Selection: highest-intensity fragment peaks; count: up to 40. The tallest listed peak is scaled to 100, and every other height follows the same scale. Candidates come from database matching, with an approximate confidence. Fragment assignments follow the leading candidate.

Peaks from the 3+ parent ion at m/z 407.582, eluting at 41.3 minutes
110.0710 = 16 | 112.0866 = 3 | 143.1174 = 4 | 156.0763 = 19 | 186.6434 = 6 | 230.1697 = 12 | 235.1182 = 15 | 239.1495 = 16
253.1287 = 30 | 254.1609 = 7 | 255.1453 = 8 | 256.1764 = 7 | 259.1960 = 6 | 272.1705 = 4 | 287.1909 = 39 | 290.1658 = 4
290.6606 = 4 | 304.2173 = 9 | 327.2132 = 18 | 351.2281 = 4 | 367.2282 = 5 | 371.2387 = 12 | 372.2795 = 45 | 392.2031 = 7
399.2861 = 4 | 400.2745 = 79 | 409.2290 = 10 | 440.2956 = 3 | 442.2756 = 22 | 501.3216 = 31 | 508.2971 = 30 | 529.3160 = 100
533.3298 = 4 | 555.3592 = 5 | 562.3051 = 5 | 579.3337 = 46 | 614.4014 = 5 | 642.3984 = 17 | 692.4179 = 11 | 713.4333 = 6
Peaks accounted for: {"110.0710": "immonium H", "112.0866": "immonium R-17", "156.0763": "y1", "230.1697": "cleaved tag", "235.1182": "y2-18", "253.1287": "y2", "254.1609": "int(RP)", "256.1764": "int(VR)", "259.1960": "a1", "287.1909": "b1", "327.2132": "int(AVR)", "372.2795": "a2", "392.2031": "y3-17", "400.2745": "b2", "409.2290": "y3", "440.2956": "int(LAVR)", "501.3216": "a3", "508.2971": "y4", "529.3160": "b3", "533.3298": "b8^2", "562.3051": "y5-17", "579.3337": "y5", "614.4014": "a4", "642.3984": "b4", "692.4179": "y6", "713.4333": "b5"}
Proposed peptide: [+229.1629]-GIELAVRPH
Estimated confidence: 0.99
Formula: C52[13C]4H94N15[15N]O14 | Backbone bonds with an ion: 8 of 8 | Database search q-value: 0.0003 | Neutral mass: 1219.724 Da | Specificity: one end was not made by the enzyme | Stretches of unproven order: none

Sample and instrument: The study covers Homo sapiens and Mus musculus. Sample conditions: method: TMT isobaric labelling, high pH reversed-phase fractionation, nanoLC-MS/MS DDA; fraction: fraction 11. The digest was prepared with trypsin. Peptide fragmentation: HCD.